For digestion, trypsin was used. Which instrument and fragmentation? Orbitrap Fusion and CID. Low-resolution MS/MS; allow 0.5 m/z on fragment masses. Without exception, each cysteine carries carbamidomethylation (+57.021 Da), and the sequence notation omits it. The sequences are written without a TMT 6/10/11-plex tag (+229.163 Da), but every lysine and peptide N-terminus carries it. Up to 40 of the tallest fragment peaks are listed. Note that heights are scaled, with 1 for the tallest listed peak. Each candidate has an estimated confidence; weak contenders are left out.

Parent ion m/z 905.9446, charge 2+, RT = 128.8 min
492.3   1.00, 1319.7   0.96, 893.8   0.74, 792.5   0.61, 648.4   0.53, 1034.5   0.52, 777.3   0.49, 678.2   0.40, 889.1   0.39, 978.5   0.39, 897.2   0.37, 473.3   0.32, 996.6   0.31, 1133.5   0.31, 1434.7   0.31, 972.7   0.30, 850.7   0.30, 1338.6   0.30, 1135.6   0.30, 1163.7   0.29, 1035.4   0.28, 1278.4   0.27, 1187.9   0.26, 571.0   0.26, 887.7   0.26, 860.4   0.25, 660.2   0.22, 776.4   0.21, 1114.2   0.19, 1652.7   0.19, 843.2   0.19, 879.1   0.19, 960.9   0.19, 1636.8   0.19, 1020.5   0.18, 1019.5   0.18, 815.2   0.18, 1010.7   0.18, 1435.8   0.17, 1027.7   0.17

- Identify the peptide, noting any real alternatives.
  FDSVNLEEACLER (0.99)

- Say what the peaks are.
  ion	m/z
b2	492.3
y5	648.4
y6	777.3
b5	792.5
precursor-H2O++	897.2
y8	1019.5
b7	1034.5
b7 M+1	1035.4
y9	1133.5
a8	1135.6
b8	1163.7
y11	1319.7
y12	1434.7
y12 M+1	1435.8
b12	1636.8

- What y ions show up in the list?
  y5, y6, y8, y9, y11 and y12.

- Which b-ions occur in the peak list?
  b2, b5, b7, b8 and b12.